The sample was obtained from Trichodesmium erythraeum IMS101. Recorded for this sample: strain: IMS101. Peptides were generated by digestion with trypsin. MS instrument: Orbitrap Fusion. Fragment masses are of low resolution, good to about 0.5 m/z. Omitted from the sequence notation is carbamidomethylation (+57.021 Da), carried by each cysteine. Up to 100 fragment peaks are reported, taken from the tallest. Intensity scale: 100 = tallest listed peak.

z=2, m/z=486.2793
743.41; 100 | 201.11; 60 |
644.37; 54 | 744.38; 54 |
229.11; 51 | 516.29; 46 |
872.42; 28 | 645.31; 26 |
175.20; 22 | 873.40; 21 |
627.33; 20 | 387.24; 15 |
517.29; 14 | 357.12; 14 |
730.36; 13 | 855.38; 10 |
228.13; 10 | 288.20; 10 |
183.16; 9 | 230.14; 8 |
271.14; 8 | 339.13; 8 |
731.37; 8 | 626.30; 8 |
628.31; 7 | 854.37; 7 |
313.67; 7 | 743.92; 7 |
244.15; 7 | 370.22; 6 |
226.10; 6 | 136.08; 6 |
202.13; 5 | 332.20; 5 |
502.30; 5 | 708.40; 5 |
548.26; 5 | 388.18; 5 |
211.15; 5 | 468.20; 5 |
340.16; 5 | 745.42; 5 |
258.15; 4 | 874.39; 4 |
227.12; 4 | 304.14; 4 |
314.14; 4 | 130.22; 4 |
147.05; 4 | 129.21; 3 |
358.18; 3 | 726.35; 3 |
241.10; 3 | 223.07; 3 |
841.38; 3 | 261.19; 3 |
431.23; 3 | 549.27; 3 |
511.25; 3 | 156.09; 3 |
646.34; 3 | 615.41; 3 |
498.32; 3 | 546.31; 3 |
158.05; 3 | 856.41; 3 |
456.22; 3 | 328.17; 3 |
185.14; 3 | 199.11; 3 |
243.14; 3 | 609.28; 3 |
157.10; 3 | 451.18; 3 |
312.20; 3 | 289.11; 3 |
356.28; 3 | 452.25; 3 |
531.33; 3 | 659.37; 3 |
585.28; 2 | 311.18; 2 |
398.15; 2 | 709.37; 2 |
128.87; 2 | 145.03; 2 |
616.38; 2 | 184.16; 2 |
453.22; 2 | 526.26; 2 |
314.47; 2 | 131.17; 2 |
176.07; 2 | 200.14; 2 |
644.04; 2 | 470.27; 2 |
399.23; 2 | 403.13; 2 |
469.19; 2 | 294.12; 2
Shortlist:
  VEVQEVLR [very high, 99%]
Mods: none
Chemical formula: C42H74N12O14
Share of listed intensity explained: 58%
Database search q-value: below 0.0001
Protein: Response regulator receiver protein (Tery_4223, Q10X00)
Marked peaks:
mz,ion
158.05,y_1-17
175.20,y_1
201.11,a_2
211.15,b_2-18
229.11,b_2
271.14,y_2-17
288.20,y_2
328.17,b_3
370.22,y_3-17
387.24,y_3
388.18,y_3 isotope
456.22,b_4
498.32,y_4-18
516.29,y_4
517.29,y_4 isotope
585.28,b_5
626.30,y_5-18
627.33,y_5-17
628.31,y_5-17 isotope
644.37,y_5
645.31,y_5 isotope
726.35,y_6-17
743.41,y_6
855.38,y_7-17
856.41,y_7-17 isotope
872.42,y_7